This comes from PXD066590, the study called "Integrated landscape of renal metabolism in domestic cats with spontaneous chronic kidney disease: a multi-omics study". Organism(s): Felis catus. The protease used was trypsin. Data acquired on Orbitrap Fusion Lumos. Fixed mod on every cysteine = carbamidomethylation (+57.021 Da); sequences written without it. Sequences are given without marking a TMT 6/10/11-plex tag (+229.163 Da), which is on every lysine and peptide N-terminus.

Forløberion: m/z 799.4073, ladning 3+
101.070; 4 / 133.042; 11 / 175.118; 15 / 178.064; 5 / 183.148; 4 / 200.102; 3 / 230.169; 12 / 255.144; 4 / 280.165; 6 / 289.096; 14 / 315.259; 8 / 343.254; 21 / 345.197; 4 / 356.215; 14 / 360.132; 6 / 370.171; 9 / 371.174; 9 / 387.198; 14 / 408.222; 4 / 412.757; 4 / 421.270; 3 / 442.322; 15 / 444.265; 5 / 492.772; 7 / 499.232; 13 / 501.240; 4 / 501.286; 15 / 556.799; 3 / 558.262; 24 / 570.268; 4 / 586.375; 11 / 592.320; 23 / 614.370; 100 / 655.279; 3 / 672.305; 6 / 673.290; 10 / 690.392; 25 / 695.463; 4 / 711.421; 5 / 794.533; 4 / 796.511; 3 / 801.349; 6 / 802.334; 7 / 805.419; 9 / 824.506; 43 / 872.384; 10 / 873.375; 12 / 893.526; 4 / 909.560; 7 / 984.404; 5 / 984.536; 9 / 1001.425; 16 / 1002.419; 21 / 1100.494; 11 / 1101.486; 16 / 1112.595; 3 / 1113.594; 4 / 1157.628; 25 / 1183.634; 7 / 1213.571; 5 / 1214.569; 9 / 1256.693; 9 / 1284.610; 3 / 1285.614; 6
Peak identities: 175.118 y1 +R | 387.198 y3 +PD | 501.240 y4 +N | 558.262 y5 +G | 672.305 y6 +N | 801.349 y7 +E | 872.384 y8 +A | 1001.425 y9 +E | 1100.494 y10 +V | 1213.571 y11 +L | 1284.610 y12 +A | 345.197 b1 +D | 444.265 b2 +V | 501.286 b3 +G | 614.370 b4 +L | 711.421 b5 +P | 824.506 b6 +L | 984.536 b7 +C | 1112.595 b8 +Q | 1183.634 b9 +A | 370.171 y3-17 | 655.279 y6-17 | 984.404 y9-17 | 586.375 a4 | 796.511 a6 | 200.102 internal QA | 289.096 internal CQ | 360.132 internal CQA | 371.174 internal PLC | 499.232 internal PLCQ | 570.268 internal PLCQA | 101.070 imm Q | 133.042 imm C(cam) | 230.169 whole tag | 1113.594 b8 M+1
Assignment: DVGLPLCQALVEAENGNPDR
Confidence: very high, 99%
Modified residues: only the fixed ones
Calculated monoisotopic mass: 2395.2005 Da
Share of listed intensity explained: 59%
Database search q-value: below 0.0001
From protein: Tetratricopeptide repeat protein 38 (TTC38, A0ABI8A2Z4)
Organism: Felis catus